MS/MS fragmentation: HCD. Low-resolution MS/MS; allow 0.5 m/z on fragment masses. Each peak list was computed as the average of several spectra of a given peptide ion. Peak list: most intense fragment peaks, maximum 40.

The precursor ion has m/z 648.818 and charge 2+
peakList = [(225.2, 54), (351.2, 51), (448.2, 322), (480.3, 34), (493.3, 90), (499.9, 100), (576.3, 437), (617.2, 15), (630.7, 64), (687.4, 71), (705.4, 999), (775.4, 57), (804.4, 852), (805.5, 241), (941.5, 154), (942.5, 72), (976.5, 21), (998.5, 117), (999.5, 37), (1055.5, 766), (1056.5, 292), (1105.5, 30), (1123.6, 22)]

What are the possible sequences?
QLGGHVEASNER, 99%

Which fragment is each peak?
mz,ion
225.2,b2-NH3
493.3,b5
499.9,y9++
576.3,y5
687.4,y6-H2O
705.4,y6
775.4,b8-NH3
804.4,y7
805.5,y7 13C
941.5,y8
942.5,y8 13C
976.5,b10-NH3
998.5,y9
999.5,y9 13C
1055.5,y10
1056.5,y10 13C
1105.5,b11-NH3

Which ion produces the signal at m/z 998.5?
The ion y9 gives the peak at m/z 998.5; it corresponds to the last 9 residues (GHVEASNER), charge 1+.

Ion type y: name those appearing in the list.
y5, y6, y7, y8, y9 and y10.